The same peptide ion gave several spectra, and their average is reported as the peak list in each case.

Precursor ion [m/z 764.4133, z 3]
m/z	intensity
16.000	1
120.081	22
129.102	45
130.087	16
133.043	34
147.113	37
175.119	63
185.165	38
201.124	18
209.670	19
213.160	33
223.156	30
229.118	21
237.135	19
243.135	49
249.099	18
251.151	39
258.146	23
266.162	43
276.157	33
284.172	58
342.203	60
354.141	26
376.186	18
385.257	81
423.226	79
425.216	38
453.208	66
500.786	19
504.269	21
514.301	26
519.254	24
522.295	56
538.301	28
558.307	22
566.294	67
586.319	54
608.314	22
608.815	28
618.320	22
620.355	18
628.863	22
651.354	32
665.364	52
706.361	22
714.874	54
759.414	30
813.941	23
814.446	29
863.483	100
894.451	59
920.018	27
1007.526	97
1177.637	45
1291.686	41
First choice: VSEHIVVVHNGIIENHEPLR
Probability correct: 99%
Elemental formula: C101H163N31O30; Calculated monoisotopic mass: 2290.2182 Da; Protein: Glutamine--fructose-6-phosphate aminotransferase [isomerizing] (glmS, P17169); Position in protein: 90-109; Organism: Escherichia coli; Stretches of unproven order: V1-H4, E14-N15, P18-L19
Fragment annotation:
* 175.12 = y1
* 185.17 = int IV-CO
* 213.16 = int IV
* 223.16 = int HI-CO
* 237.14 = int VH
* 243.14 = int IE
* 251.15 = int HI
* 354.14 = int SEH
* 385.26 = y3
* 425.22 = a4
* 453.21 = b4
* 500.79 = b9²⁺
* 504.27 = y8²⁺
* 514.30 = y4
* 538.30 = a5
* 566.29 = b5
* 586.32 = b11²⁺
* 651.35 = y5
* 665.36 = b6
* 706.36 = y12-NH3²⁺
* 714.87 = y12²⁺
* 813.94 = y14²⁺
* 814.45 = y14²⁺ 13C
* 894.45 = y7
* 920.02 = y16²⁺
* 1007.53 = y8
* 1177.64 = y10
* 1291.69 = y11

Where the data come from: The sample was obtained from Escherichia coli. Fragmented using HCD.